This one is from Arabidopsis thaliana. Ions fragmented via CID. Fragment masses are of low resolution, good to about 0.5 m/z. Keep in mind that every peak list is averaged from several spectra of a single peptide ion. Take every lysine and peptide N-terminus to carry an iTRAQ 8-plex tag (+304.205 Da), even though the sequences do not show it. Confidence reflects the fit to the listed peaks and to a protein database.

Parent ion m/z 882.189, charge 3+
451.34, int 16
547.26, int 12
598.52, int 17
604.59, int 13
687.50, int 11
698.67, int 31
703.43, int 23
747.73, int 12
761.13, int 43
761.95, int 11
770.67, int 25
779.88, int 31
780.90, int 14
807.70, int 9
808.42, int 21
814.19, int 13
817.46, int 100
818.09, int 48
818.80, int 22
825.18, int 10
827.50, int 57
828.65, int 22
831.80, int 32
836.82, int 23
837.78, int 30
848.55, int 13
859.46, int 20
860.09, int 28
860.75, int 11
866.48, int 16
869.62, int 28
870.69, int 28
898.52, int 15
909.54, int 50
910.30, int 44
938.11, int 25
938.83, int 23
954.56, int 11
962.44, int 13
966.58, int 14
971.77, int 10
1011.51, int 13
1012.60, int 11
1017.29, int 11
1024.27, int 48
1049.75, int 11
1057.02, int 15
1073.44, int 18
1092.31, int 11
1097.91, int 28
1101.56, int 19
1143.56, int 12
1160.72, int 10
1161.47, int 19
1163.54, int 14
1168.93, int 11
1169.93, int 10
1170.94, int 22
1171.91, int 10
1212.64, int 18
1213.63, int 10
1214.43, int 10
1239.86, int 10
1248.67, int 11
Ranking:
1. KILEAPMEIIAGGDFK - 99%
Modified residues: only the fixed ones
Calculated monoisotopic mass: 2643.5438 Da
Matched intensity: 34%
Bonds covered: 9 of 15
Taxon: Arabidopsis thaliana
Peak assignments: 451.34 y1 +K, 598.52 y2 +F, 827.50 y5 +GGD, 898.52 y6 +A, 1011.51 y7 +I, 954.56 y15++, 761.13 b8++, 817.46 b9++ +I, 909.54 b11++ +IA, 938.11 b12++ +G, 966.58 b13++ +G, 1024.27 b14++ +D, 1097.91 b15++ +F, 828.65 y5 13C